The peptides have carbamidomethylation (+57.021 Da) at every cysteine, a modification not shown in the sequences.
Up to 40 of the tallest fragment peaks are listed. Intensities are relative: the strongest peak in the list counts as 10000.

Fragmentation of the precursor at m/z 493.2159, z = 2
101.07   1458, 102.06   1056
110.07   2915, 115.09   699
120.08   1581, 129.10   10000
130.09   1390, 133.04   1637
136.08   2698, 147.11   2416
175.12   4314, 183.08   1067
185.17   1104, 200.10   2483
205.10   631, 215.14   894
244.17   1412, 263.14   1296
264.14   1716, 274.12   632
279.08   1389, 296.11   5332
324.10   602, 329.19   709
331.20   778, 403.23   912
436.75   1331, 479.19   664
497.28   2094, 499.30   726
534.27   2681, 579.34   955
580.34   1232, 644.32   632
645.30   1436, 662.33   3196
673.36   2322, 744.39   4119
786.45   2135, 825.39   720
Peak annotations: [(175.12, "y1"), (403.23, "y3"), (534.27, "y4"), (662.33, "y5"), (825.39, "y6"), (324.10, "b2"), (644.32, "y5-H2O"), (645.30, "y5-NH3"), (133.04, "a1"), (296.11, "a2"), (101.07, "imm. Q"), (136.08, "imm. Y")]
Call: CYQMIDR
Match confidence: very high, 99%
Close rivals: none in contention
PTMs: only the fixed ones
Molecular formula: C40H64N12O13S2
Calculated mass: 984.4157 Da
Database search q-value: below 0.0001

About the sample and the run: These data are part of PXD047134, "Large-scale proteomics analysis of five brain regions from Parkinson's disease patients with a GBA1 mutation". Organism(s): Homo sapiens. Recorded for this sample: material: brain tissue; clinical group: idiopathic Parkinson's disease. Proteolytic enzyme: trypsin. Acquisition: HCD on Q Exactive HF.